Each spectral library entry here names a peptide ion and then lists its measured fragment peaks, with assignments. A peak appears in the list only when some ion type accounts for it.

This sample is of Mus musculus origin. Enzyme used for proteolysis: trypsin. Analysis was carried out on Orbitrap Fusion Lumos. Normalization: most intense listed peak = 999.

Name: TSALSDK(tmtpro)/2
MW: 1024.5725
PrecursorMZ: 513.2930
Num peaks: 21
157.133 221 internal AL-CO
159.076 39 internal SA
161.092 146 a2
171.076 999 b2-H2O
173.128 38 internal LS-CO
185.128 51 internal AL
189.087 153 b2
201.123 41 internal LS
203.066 24 internal SD
242.113 895 b3-H2O
254.149 19 internal SAL-H2O
260.124 198 b3
272.160 35 internal SAL
305.214 240 whole tag
451.319 763 y1
566.346 382 y2
635.367 47 y3-H2O
653.377 861 y3
748.451 22 y4-H2O
766.461 138 y4
837.497 40 y5
Est. probability: 98%

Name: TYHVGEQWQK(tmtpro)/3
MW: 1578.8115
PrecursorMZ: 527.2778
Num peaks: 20
110.071 521 imm(H)
136.076 135 imm(Y)
159.091 999 imm(W)
209.140 160 internal HV-CO
226.163 44 y1++
237.123 120 a2
237.134 172 internal HV
294.155 35 internal HVG
301.129 148 internal YH
305.214 354 whole tag
384.166 187 b3-H2O
402.177 875 b3
423.198 58 internal HVGE
451.320 982 y1
473.250 59 a4
501.245 114 b4
558.263 42 b5
562.351 406 y2-NH3
579.380 263 y2
687.308 66 b6
Est. probability: 99%

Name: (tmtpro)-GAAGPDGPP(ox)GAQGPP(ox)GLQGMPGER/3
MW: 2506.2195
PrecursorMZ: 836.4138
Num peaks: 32
155.081 126 internal GP
171.076 113 internal P(ox)G
175.119 547 y1
213.086 81 internal PD
268.129 254 internal GPP(ox)
270.108 262 internal GPD
305.214 252 whole tag
327.130 97 internal GPDG
339.166 95 internal PP(ox)GA
362.236 156 b1
405.278 104 a2
433.273 275 b2
441.209 259 y4-NH3
458.236 787 y4
467.225 105 internal PP(ox)GAQ
504.310 568 b3
509.272 99 internal PP(ox)GLQ
561.332 875 b4
646.298 285 y6
773.412 600 b6
774.356 277 y7
830.433 999 b7
887.438 77 y8
944.462 144 y9
1057.510 539 y10
1137.534 111 y11-NH3
1154.563 944 y11
1211.586 630 y12
1322.616 97 y13-NH3
1339.645 194 y13
1467.701 107 y15
1580.748 211 y16
Est. probability: 90%

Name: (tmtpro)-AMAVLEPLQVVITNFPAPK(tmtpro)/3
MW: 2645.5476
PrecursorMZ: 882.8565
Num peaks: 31
120.080 127 imm(F)
141.102 33 internal PA-CO
169.097 57 internal PA
183.149 137 internal PL-CO
197.128 37 internal IT-H2O
200.139 29 internal QV-CO
211.144 103 internal PL
215.138 28 internal IT
216.097 30 internal TN
228.134 61 internal QV
242.149 34 internal LQ
243.133 45 internal LE
305.214 115 whole tag
339.202 388 internal PLQ
348.256 25 a1
363.166 36 internal TNF
376.251 106 b1
438.271 77 internal PLQV
451.319 263 y1
507.290 140 b2
548.372 739 y2
578.328 286 b3
619.409 62 y3
649.402 39 a4
677.397 449 b4
716.462 256 y4
790.480 426 b5
863.530 25 y5
891.528 50 a6
919.522 999 b6
1129.658 68 b8
Est. probability: 99%

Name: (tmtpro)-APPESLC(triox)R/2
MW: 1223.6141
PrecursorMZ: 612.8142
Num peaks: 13
112.087 45 imm(R-NH3)
158.092 135 y1-NH3
175.119 999 y1
305.214 416 whole tag
324.155 72 internal PPE
326.112 303 y2
348.256 223 a1
376.251 588 b1
411.187 58 internal PPES
524.270 55 internal PPESL
526.229 56 y4
752.323 98 y6
849.375 124 y7
Est. probability: 90%